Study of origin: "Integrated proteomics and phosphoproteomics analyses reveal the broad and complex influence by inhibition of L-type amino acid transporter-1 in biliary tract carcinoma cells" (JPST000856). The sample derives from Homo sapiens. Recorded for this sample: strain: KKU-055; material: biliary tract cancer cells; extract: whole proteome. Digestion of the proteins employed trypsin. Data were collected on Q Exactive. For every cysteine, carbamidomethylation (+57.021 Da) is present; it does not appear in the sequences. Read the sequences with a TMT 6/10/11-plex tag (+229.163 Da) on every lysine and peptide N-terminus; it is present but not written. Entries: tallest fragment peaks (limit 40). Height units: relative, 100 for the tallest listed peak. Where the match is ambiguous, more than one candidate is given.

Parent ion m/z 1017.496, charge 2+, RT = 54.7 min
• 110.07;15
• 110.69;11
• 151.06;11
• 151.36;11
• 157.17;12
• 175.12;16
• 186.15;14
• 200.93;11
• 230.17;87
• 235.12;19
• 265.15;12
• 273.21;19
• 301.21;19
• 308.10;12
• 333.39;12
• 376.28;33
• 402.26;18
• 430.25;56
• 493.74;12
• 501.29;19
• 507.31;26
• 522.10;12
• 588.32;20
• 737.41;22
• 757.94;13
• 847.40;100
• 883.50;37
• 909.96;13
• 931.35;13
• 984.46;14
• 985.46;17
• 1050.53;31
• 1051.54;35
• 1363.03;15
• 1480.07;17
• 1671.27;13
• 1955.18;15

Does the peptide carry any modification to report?
The answer is no.

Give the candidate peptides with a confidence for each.
AEASSGDHPTDTEMK
Probability: 99%

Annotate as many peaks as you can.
[(376.28, "y1 +K"), (507.31, "y2 +M"), (737.41, "y4 +TE"), (1050.53, "y7 +PTD"), (301.21, "b1 +A"), (430.25, "b2 +E"), (501.29, "b3 +A"), (588.32, "b4 +S"), (847.40, "b7 +SGD"), (984.46, "b8 +H"), (273.21, "a1"), (402.26, "a2"), (235.12, "HP internal"), (110.07, "immonium H"), (230.17, "intact tag"), (985.46, "b8 M+1"), (1051.54, "y7 M+1")]

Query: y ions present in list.
y1, y2, y4 and y7.

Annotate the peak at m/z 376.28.
The peak at m/z 376.28 is y1: the last residue (K), charge 1+.

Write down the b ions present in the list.
b1, b2, b3, b4, b7 and b8.